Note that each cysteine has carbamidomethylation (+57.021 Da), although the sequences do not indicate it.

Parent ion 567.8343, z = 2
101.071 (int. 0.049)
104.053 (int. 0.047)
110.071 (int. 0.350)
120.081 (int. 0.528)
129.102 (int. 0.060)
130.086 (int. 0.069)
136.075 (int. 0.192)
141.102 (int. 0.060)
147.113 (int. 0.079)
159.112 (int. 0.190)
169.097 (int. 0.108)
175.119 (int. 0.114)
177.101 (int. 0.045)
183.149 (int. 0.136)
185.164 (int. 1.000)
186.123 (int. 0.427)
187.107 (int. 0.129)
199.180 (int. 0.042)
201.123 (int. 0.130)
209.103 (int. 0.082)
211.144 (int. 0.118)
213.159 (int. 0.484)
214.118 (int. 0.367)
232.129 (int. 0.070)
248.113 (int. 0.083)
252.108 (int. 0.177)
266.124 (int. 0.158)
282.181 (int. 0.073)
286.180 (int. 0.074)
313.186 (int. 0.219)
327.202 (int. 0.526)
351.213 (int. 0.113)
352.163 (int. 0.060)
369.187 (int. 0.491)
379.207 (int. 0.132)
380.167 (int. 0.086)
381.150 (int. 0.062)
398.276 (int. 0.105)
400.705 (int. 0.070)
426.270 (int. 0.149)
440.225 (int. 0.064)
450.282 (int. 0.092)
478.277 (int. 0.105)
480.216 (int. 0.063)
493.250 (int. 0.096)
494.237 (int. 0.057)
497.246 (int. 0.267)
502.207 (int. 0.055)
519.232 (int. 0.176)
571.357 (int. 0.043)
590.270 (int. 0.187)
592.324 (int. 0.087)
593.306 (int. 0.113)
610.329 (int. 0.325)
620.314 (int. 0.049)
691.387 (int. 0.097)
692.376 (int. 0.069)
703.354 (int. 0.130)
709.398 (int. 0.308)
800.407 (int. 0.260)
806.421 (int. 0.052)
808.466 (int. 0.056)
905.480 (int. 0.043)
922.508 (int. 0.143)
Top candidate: LVNVVLGAHNV (99%)
Precursor error: -1.4 ppm | Explained intensity: 57% | Cleavages seen: 8 of 10 | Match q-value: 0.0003 | From protein: Myeloblastin (PRTN3, P24158) | Taxon: Homo sapiens | Observed mass: 1133.654 Da | Residues whose order the peaks leave open: L1-V2, N10-V11
Fragment assignments: 110.071 -> Imm-H; 185.164 -> a2; 209.103 -> int AH; 213.159 -> b2; 214.118 -> y2-H2O; 232.129 -> y2; 252.108 -> int HN; 266.124 -> int GAH; 313.186 -> int VNV; 327.202 -> b3; 352.163 -> y3-NH3; 369.187 -> y3; 379.207 -> int LGAH; 380.167 -> int GAHN; 398.276 -> a4; 426.270 -> b4; 440.225 -> y4; 480.216 -> y5-NH3; 497.246 -> y5; 593.306 -> y6-NH3; 610.329 -> y6; 692.376 -> y7-NH3; 709.398 -> y7; 808.466 -> y8; 905.480 -> y9-NH3; 922.508 -> y9

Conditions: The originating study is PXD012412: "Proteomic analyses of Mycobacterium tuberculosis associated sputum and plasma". Organisms in this study: Mycobacterium tuberculosis and Homo sapiens. Sample details: extract: FASP tryptic digest. Cleavage enzyme: trypsin. These are HCD spectra acquired on Q Exactive.